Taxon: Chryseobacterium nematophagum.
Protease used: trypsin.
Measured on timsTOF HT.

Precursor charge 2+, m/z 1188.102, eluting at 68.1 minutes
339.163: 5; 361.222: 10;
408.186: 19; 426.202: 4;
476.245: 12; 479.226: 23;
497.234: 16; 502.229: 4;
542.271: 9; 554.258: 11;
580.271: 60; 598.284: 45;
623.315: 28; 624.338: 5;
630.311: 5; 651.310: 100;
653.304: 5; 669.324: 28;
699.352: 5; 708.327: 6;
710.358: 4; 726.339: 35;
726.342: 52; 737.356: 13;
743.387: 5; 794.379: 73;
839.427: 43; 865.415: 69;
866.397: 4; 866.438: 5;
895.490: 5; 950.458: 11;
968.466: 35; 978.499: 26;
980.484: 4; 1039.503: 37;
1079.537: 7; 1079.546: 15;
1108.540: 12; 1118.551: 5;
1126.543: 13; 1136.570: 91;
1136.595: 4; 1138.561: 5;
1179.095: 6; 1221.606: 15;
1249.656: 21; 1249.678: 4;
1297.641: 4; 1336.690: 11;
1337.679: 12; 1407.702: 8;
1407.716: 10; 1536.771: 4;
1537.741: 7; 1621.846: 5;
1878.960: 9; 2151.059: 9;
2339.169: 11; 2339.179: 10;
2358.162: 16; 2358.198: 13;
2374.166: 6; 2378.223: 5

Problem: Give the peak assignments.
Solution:
b4+	339.16
y3+	361.22
b5-H2O+	408.19
b5+	426.20
y4+	476.25
b6-H2O+	479.23
b6+	497.23
b7-H2O+	580.27
b7+	598.28
y5+	623.32
b8-H2O+	651.31
b8+	669.32
b9-H2O+	708.33
b9+	726.34
y6+	737.36
y7+	794.38
b10+	839.43
y8+	865.42
b11-H2O+	950.46
b11+	968.47
y9+	978.50
b12+	1039.50
y10+	1079.55
b13-H2O+	1108.54
y11-H2O+	1118.55
b13+	1126.54
y11+	1136.57
precursor-H2O++	1179.10
b14-H2O+	1221.61
y12+	1249.66
y13+	1336.69
y14+	1407.72
y15+	1536.77
y19+	1878.96
y23+	2151.06

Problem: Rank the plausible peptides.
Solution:
1) (-17.03)-QLGGSATAGLEASLGTLAGNFDSVR (confident, 99%)

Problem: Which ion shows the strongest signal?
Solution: The m/z 651.310 peak is b8-H2O+, meaning the first 8 residues (QLGGSATA), charge 1+ after loss of water.

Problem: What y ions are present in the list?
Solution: y3, y4, y5, y6, y7, y8, y9, y10, y11, y12, y13, y14, y15, y19 and y23.